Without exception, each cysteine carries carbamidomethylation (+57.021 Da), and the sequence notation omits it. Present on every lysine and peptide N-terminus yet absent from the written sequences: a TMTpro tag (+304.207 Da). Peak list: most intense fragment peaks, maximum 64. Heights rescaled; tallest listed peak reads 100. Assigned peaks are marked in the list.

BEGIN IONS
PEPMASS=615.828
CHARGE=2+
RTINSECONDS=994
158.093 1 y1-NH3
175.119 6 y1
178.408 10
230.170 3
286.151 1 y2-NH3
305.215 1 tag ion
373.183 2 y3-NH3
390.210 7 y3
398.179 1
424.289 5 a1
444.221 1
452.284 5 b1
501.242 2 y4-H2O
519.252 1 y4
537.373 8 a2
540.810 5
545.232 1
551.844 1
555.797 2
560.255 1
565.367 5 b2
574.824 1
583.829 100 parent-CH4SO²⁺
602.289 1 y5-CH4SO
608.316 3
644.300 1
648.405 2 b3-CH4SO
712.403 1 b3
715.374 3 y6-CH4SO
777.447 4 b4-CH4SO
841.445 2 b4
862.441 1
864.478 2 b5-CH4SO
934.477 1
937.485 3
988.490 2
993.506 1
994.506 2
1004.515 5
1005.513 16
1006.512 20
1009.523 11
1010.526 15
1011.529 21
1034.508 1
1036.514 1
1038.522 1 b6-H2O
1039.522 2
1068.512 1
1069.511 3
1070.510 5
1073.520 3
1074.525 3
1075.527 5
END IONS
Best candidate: FIM[Oxidation]ESQR
Certainty: 80%

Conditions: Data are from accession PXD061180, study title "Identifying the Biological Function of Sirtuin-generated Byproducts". The sample was obtained from Homo sapiens. enzyme=trypsin. The mass spectrometer used was Orbitrap Fusion Lumos, with HCD as the fragmentation method.